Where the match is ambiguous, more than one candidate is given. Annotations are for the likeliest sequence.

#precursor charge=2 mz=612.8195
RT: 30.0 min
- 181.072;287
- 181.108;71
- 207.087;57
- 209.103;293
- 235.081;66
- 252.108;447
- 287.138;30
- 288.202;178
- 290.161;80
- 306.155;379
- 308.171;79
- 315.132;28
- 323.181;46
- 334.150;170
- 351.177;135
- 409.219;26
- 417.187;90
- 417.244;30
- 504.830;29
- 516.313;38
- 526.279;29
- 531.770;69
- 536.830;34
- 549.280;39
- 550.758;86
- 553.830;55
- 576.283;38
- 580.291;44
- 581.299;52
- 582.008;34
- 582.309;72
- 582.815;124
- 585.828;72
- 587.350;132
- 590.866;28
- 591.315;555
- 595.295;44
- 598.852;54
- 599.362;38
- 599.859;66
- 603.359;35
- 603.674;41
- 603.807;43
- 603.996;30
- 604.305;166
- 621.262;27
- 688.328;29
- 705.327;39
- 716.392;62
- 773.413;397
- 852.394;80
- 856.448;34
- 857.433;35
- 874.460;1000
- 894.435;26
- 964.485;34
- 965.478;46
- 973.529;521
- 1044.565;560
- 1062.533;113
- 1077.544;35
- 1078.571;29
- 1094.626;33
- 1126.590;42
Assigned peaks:
- y2 +LR, 288.202
- y3 +E, 417.244
- y4 +V, 516.313
- y5 +A, 587.350
- y6 +E, 716.392
- y7 +G, 773.413
- y8 +T, 874.460
- y9 +V, 973.529
- y10 +A, 1044.565
- b1 +[Carbamyl]-H, 181.072
- b2 +A, 252.108
- b3 +V, 351.177
- y8-H2O, 856.448
- y8-NH3, 857.433
- a3, 323.181
- p-NH3^2, 604.305
Peptide call: [Carbamyl]-HAVTGEAVELR, 99%
Theoretical neutral mass: 1223.6258 Da
Error: -1.1 ppm
Bonds covered: 9 of 10
Source protein: Prostamide/prostaglandin F synthase (PRXL2B, Q8TBF2)
Location: 16-26
Measured neutral mass: 1223.624 Da

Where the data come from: Sampled organism(s): Homo sapiens. The sample: strain: BT-474; material: cultured breast cancer cells; extract: full proteome, hydrophilic strong anion exchange fractionation; fraction: 9. Digestion enzyme: trypsin. Peptide fragmentation: HCD.